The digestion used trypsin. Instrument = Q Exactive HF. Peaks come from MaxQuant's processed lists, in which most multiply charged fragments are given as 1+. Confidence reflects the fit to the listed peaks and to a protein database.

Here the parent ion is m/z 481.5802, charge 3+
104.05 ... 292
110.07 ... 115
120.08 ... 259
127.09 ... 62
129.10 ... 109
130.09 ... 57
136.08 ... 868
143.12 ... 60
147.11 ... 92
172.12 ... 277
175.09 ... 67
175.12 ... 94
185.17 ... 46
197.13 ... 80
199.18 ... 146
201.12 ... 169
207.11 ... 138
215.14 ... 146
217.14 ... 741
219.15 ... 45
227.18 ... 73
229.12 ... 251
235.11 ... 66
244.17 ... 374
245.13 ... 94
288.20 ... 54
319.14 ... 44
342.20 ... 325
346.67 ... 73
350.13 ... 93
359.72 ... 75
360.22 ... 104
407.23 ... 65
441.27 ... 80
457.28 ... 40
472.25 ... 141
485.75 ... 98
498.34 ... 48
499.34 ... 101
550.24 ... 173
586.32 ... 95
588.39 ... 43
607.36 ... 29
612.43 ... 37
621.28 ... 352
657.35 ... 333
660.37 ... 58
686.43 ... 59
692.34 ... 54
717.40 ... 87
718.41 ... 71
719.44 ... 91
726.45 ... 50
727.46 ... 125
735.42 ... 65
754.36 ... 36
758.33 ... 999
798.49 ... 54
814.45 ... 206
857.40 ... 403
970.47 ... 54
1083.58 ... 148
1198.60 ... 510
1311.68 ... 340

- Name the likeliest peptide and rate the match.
  MLDLLVHASQC(cam)R - 0.99

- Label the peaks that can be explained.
    175.12 y1 +R
  550.24 y4 +SQC(cam)
  621.28 y5 +A
  758.33 y6 +H
  857.40 y7 +V
  485.75 y8(2+) +L
  1083.58 y9 +L
  1198.60 y10 +D
  1311.68 y11 +L
  245.13 b2 +ML
  586.32 b5 +DLL
  217.14 a2
  199.18 int LL-28
  201.12 int LD-28
  227.18 int LL
  229.12 int LD
  342.20 int LDL
  441.27 int DLLV
  104.05 Imm-M
  110.07 Imm-H